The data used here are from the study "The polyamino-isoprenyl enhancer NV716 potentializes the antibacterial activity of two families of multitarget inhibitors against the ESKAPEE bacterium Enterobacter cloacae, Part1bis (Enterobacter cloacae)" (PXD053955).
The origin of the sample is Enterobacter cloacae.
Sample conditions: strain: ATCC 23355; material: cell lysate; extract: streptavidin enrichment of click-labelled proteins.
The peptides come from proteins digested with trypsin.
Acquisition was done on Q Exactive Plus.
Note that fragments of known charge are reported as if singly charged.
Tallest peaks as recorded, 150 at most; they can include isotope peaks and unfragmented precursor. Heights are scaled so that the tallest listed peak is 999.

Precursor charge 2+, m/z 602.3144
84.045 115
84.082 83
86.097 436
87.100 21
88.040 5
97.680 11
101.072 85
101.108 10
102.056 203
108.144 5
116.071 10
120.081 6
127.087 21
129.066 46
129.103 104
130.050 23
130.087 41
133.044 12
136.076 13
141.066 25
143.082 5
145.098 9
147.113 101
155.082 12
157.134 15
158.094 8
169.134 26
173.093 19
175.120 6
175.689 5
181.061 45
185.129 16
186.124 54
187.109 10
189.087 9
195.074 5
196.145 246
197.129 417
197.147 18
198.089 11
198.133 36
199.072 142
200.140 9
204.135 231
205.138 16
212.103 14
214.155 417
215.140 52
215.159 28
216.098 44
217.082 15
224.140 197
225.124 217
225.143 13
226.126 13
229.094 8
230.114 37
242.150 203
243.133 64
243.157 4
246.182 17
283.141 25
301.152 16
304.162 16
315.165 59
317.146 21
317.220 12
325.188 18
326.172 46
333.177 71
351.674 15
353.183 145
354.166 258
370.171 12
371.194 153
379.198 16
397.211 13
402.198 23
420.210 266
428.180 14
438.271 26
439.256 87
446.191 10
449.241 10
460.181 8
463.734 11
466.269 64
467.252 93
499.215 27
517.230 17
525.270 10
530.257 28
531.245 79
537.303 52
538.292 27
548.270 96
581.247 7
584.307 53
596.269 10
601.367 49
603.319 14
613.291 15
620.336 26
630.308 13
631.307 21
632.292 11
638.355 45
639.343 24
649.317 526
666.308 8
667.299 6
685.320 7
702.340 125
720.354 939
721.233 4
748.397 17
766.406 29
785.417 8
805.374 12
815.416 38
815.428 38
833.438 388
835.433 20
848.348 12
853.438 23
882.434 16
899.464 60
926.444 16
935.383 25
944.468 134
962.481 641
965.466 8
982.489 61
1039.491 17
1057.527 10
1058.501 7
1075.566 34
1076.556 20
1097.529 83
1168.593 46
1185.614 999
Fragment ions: 84.045 is immonium E-H2O, 84.082 is immonium K-NH3, 86.097 is immonium L/I, 87.100 is immonium L/I iso1, 101.072 is a1, 101.108 is immonium K, 102.056 is immonium E, 129.103 is y1-H2O, 130.087 is y1-NH3, 145.098 is internal AT-CO, 147.113 is y1, 155.082 is internal AT-H2O, 157.134 is internal IA-CO, 173.093 is internal AT, 185.129 is internal IA, 186.124 is y2-H2O, 187.109 is y2-NH3, 189.087 is internal SE-CO, 198.089 is internal QS-H2O, 199.072 is internal SE-H2O, 204.135 is y2, 205.138 is y2 iso1, 212.103 is internal TQ-H2O, 214.155 is a2, 215.140 is internal LE-CO, 215.159 is a2 iso1, 216.098 is internal QS, 217.082 is internal SE, 224.140 is b2-H2O, 225.124 is b2-NH3, 225.143 is b2-H2O iso1, 226.126 is b2-NH3 iso1, 230.114 is internal TQ, 242.150 is b2, 243.133 is internal LE, 283.141 is internal ATQ-H2O, 301.152 is internal ATQ, 315.165 is y3-H2O, 317.146 is internal TQS, 333.177 is y3, 351.674 is y7-H2O 2+, 353.183 is b3-H2O, 354.166 is b3-NH3, 371.194 is b3, 402.198 is y4-H2O, 420.210 is y4, 446.191 is internal TQSE, 466.269 is b4-H2O, 467.252 is b4-NH3, 530.257 is y5-H2O, 531.245 is y5-NH3, 537.303 is b5-H2O, 538.292 is y10 2+, 548.270 is y5, 631.307 is y6-H2O, 632.292 is y6-NH3, 638.355 is b6-H2O, 639.343 is b6-NH3, 649.317 is y6, 702.340 is y7-H2O, 720.354 is y7, 766.406 is b7-H2O, 815.428 is y8-H2O, 833.438 is y8, 853.438 is b8-H2O, 944.468 is y9-H2O, 962.481 is y9, 982.489 is b9-H2O, 1057.527 is b10, 1075.566 is y10
Match: QLEIATQSEGK
Estimated confidence: confident
Modifications: none
Elemental formula: C50H86N14O20
Theoretical neutral mass: 1202.6143 Da
Error: -0.0 ppm
Intensity explained: 72%
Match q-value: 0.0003
Source protein: Chaperone protein ClpB (clpB, A0A7H8UE04)
Location: 512-522
Protein's organism: Enterobacter cloacae
Precursor neutral mass: 1202.614 Da
Order not shown by the fragments: none